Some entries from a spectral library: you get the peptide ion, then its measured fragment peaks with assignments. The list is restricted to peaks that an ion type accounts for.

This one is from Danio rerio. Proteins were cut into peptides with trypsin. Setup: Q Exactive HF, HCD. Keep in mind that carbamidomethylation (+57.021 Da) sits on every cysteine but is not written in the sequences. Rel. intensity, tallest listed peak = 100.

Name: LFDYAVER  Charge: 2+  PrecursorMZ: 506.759
120.081 88 immonium F
136.076 47 immonium Y
175.119 42 y1
233.165 58 a2
261.160 13 b2
376.188 12 b3
474.267 19 y4
637.332 43 y5
752.360 100 y6
899.434 35 y7
Match probability: 99%

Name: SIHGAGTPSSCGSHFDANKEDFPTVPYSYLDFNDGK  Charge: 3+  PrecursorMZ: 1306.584
110.072 19 immonium H
129.103 7 y1-18
195.088 8 HG internal
204.135 14 y2
320.172 20 b3-18
338.183 37 b3
395.205 13 b4
433.206 8 y4
466.242 21 b5
523.265 9 b6
580.275 29 y5
606.303 22 b7-18
624.311 32 b7
695.300 15 y6
808.389 14 b9
971.452 7 y8
1058.480 10 y9
1078.458 21 b21^2+
1142.992 7 b22-18^2+
1152.006 24 b22^2+
1200.519 10 b23^2+
1201.016 17 b23^2+ iso1
1301.568 68 y11-17
1318.599 100 y11
1417.650 7 y12
1418.653 9 y12 iso1
1483.635 7 b15
1598.666 10 b16
1615.770 33 y14
1616.777 38 y14 iso1
1647.725 7 y29^2+
1762.823 19 y15
1791.273 19 b33-18^2+
Match probability: 99%

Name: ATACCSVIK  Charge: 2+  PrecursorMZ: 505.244
129.103 66 y1-18
130.086 24 y1-17
133.044 18 immonium C(cam)
145.097 73 a2
147.113 51 y1
155.082 47 b2-18
173.093 45 b2
226.119 15 b3-18
260.198 27 y2
383.684 18 y6^2+
446.297 11 y4
606.329 40 y5
766.358 69 y6
837.398 100 y7
938.441 12 y8
Match probability: 99%

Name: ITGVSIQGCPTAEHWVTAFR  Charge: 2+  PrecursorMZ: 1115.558
110.072 8 immonium H
175.119 26 y1
215.140 17 b2
244.129 7 GVS internal
254.150 18 b3-18
272.159 18 b3
322.189 9 y2
343.234 26 a4
371.231 16 b4
393.225 13 y3
430.267 8 a5
440.251 30 b5-18
458.263 17 b5
494.274 40 y4
543.351 8 a6
553.336 10 b6-18
571.349 10 b6
593.341 28 y5
657.835 9 y11^2+
681.393 7 b7-18
699.406 11 b7
766.365 10 y13^2+
779.424 37 y6
821.882 18 y14-17^2+
822.390 19 y14-17^2+ iso1
830.392 11 y14^2+
830.891 14 y14^2+ iso1
886.932 9 y15^2+
887.427 12 y15^2+ iso1
898.443 7 b9-18
916.480 48 y7
921.937 8 y16-17^2+
930.449 27 y16^2+
1008.491 21 y18^2+
1045.526 25 y8
1059.021 15 y19^2+
1106.560 15 precursor-18^2+
1107.052 26 precursor-17^2+
1217.606 7 y10
1297.640 9 y11-17
1474.696 23 y12
1531.716 100 y13
1637.776 9 b15
1642.750 19 y14-17
1659.774 66 y14
1736.839 8 b16
1859.897 26 y16
Match probability: 99%